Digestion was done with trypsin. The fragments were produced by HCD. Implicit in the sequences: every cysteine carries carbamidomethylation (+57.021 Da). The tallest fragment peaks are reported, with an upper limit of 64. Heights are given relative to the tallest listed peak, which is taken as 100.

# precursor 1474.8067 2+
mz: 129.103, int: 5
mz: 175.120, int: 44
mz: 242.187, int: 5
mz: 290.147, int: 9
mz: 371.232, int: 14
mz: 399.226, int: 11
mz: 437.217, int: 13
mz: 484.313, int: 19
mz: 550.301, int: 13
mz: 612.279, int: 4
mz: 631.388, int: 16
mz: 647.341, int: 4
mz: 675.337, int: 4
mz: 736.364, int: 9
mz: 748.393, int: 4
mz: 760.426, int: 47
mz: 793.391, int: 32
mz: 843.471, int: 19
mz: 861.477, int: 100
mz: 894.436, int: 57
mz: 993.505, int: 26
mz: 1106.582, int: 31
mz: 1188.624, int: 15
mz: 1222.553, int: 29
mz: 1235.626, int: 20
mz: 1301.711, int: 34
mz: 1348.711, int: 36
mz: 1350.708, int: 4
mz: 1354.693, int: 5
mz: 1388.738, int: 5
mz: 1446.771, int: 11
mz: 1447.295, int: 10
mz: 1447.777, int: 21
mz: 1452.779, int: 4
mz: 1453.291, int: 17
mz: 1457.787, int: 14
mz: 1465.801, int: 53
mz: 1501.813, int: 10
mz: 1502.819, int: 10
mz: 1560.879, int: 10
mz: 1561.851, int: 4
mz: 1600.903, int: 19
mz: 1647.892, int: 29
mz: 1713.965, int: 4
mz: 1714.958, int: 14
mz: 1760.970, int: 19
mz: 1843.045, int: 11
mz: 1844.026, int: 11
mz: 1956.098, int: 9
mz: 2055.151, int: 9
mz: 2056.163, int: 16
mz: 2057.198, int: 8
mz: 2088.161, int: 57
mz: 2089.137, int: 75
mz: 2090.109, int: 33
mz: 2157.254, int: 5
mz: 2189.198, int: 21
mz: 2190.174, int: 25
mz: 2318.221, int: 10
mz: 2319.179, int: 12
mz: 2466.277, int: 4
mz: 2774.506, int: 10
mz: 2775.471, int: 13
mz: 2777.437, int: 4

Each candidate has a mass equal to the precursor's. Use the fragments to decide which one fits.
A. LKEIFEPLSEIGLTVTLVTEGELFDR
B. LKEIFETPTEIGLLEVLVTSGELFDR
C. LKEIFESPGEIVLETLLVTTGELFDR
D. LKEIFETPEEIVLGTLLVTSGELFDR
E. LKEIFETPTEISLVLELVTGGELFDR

LKEIFETPTEISLVLELVTGGELFDR, listed as E.

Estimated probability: 0.99
Matched peaks:
| m/z | ion |
|---|---|
| 861.477 | b7 |
| 894.436 | y8 |
| 2088.161 | y19 |
| 1465.801 | parent-H2O 2+ |
| 760.426 | b6 |
| 175.120 | y1 |
| 1348.711 | y12 |
| 1301.711 | b11 |
| 793.391 | y7 |
| 1106.582 | y10 |
| 1647.892 | y15 |
| 993.505 | y9 |
| 1447.777 | y13 |
| 2189.198 | y20 |
| 1235.626 | y11 |
| 484.313 | b4 |
| 843.471 | b7-H2O |
| 1600.903 | b14 |
| 1760.970 | y16 |
| 2056.163 | b18 M+1 |
| 631.388 | b5 |
| 1188.624 | b10 |
| 371.232 | b3 |
| 437.217 | y3 |
| 550.301 | y4 |
| 1843.045 | b16 |
| 2774.506 | b25 |
| 1502.819 | b13 M+1 |
| 1501.813 | b13 |
| 1560.879 | y14 |
| 2318.221 | y21 |
| 736.364 | y6 |
| 290.147 | y2 |
| 2055.151 | b18 |
| 1956.098 | b17 |
| 242.187 | b2 |
| 1388.738 | b12 |
| 1713.965 | b15 |